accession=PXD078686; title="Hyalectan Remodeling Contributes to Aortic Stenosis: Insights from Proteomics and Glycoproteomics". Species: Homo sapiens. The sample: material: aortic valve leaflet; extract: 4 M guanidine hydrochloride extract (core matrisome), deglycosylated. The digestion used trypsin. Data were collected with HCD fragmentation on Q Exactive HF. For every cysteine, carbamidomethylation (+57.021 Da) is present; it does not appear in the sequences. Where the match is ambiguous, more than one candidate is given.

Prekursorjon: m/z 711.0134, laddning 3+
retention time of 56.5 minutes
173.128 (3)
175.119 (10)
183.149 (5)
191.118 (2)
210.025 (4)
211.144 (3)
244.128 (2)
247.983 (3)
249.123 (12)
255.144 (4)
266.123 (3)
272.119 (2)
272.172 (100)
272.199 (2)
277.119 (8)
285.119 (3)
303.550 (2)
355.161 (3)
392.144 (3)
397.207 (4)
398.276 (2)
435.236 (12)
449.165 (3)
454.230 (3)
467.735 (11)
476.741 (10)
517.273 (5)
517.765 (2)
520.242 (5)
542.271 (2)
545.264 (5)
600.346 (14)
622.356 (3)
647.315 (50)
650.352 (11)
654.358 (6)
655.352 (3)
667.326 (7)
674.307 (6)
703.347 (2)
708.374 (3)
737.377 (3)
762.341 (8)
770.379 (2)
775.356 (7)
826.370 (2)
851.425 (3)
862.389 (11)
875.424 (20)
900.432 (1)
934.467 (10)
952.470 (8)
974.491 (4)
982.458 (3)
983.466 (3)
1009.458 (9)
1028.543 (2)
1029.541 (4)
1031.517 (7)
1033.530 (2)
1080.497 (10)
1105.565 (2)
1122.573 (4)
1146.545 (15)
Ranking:
1) PLGEGPVSNTVAFSTESADPR (confidence 0.99)
Mods: none
Calculated mass: 2130.0229 Da
Error: -2.1 ppm
Bond coverage: 15 of 20
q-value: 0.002
Taxon: Homo sapiens
Termini: one end was not made by the enzyme
Residues the ladder does not order: P1-L2, G3-E4, P6-V7, S17-D19
Interpreted peaks:
y2 272.172
b7 650.352
y8 862.389
y1 175.119
y10 1080.497
b10-H2O 934.467
y9 1009.458
b10 952.470
y7 775.356
y6 674.307
y5 545.264
a2 183.149
b12 1122.573
y2-NH3 255.144
b4 397.207
b5 454.230
b9 851.425
b2 211.144
a7 622.356
b8 737.377
b11-H2O 1033.530